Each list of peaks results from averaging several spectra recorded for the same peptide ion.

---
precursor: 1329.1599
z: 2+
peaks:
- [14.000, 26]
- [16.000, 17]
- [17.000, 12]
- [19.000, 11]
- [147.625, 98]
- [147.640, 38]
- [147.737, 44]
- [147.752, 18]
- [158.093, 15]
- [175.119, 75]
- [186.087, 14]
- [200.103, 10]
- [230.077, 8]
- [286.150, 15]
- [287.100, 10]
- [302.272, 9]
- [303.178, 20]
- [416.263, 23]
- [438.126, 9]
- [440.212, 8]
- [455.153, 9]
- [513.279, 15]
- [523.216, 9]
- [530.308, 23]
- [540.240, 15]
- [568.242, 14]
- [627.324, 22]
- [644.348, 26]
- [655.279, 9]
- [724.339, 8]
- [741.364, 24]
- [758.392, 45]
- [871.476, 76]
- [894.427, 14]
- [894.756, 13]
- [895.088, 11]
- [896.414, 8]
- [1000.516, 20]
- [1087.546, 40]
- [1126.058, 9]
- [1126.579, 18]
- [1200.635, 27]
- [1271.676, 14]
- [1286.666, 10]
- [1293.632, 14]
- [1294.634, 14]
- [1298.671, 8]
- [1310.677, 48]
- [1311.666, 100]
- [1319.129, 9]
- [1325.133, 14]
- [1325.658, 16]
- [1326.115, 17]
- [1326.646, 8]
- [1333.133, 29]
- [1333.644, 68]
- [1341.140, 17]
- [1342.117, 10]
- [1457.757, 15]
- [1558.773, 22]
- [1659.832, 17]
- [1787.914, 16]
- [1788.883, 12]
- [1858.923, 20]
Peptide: N(me)ANDGISLAQTTEGALSEINNNLQR, probability 0.99
Modified residues: methylation on N1 | Elemental formula: C108H181N35O43 | Explained intensity: 46% | Bond coverage: 17 of 24
Assignments: 158.093: y1-NH3; 175.119: y1; 186.087: internal AN; 200.103: b2; 230.077: internal ND; 286.150: a3; 287.100: internal NDG; 303.178: y2; 416.263: y3; 513.279: y4-NH3; 530.308: y4; 627.324: y5-NH3; 644.348: y5; 741.364: y6-NH3; 758.392: y6; 871.476: y7; 1000.516: y8; 1087.546: y9; 1200.635: y10; 1271.676: y11; 1310.677: y12-H2O; 1457.757: y13; 1558.773: y14; 1659.832: y15; 1787.914: y16; 1858.923: y17

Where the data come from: The sample material stems from Escherichia coli. Fragmented using HCD.